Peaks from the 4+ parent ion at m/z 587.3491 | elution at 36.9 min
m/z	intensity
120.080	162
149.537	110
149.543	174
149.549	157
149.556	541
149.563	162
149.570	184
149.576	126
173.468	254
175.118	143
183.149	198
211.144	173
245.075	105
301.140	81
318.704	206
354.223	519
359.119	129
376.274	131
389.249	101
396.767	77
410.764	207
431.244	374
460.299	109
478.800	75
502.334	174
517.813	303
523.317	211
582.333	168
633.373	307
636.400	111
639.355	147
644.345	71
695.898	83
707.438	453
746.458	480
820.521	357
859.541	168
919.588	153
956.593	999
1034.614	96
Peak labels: 956.593: y8, 354.223: b5²⁺, 746.458: y6, 707.438: b5, 820.521: b6, 633.373: y5, 517.813: b8²⁺, 523.317: b3, 410.764: b6²⁺, 318.704: b4²⁺, 183.149: int LP-CO, 502.334: y4, 211.144: int LP, 582.333: b9²⁺, 859.541: y7, 919.588: b7, 639.355: b10²⁺, 175.118: y1, 359.119: int DEN, 636.400: b4, 460.299: b7²⁺, 245.075: int DE, 389.249: y3, 1034.614: b8, 695.898: b11²⁺, 478.800: y8²⁺
Rank 1: [+229.1629]-HGVLALVDENLPIIMILTR
Assignment confidence: 99%
Mods: a TMT 6/10/11-plex tag on the N-terminus
Molecular formula: C104[13C]4H185N26[15N]O28S
Error: -1.5 ppm
Bonds covered: 15 of 18
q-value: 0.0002
Source protein: glutamine--fructose-6-phosphate transaminase (isomerizing) (CTHT_0003740, G0RZP9)
Location: 648-666
Order not shown by the fragments: H1-V3, L17-T18

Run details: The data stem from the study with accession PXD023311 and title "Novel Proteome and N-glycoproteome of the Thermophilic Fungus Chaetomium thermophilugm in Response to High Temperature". The material is from Thermochaetoides thermophila. Experimental condition: strain: CGMCC 3.17990; material: mycelium; medium: CCM medium; time: 3 days growth; temperature: 30, 50 and 55 °C mixed in one TMT set; fraction: 9. Proteins were subjected to digestion with trypsin. The mass spectrometer used was Q Exactive Plus, with HCD as the fragmentation method.